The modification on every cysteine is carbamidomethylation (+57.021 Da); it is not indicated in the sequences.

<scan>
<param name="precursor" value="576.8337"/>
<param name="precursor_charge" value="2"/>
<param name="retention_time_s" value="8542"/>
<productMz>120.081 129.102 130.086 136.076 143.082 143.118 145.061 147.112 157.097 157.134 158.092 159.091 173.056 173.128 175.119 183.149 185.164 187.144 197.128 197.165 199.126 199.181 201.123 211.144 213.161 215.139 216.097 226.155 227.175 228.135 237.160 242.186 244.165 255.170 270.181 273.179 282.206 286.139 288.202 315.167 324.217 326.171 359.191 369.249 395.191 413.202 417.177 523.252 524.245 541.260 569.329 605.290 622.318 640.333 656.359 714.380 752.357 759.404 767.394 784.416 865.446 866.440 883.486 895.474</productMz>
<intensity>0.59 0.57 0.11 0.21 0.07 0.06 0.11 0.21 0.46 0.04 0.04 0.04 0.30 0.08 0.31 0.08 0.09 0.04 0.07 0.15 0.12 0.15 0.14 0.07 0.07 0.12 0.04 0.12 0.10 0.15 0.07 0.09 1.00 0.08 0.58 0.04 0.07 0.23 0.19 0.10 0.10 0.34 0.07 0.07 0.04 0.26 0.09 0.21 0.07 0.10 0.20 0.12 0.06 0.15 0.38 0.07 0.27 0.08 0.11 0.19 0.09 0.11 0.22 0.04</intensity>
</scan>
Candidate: [+43.0058]-LIVQSPIDPK (prob. 0.99)
Modifications: carbamylation on the N-terminus
Chemical formula: C52H89N13O16
Theoretical neutral mass: 1151.6550 Da
Matched intensity: 53%
From protein: Thioredoxin-like protein 4B (TXNL4B, Q9NX01)
Position in protein: 128-137
Residues the ladder does not order: P6-I7
Peaks accounted for:
  129.102 a1
  130.086 y1-NH3
  147.112 y1
  157.097 b1
  183.149 PI-CO internal
  185.164 IV-CO internal
  211.144 PI internal
  213.161 IV internal
  216.097 QS internal
  226.155 y2-H2O
  228.135 VQ internal
  242.186 a2
  244.165 y2
  270.181 b2
  315.167 VQS internal
  326.171 PID internal
  359.191 y3
  369.249 b3
  413.202 SPID internal
  569.329 y5
  656.359 y6
  767.394 y7-NH3
  784.416 y7
  883.486 y8

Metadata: Sample from Homo sapiens. Sample details: run type: fraction series; strain: HEK293; material: cells; dose: 250 µg peptide; fraction: 01. enzyme=trypsin. Precursor fragmentation: HCD.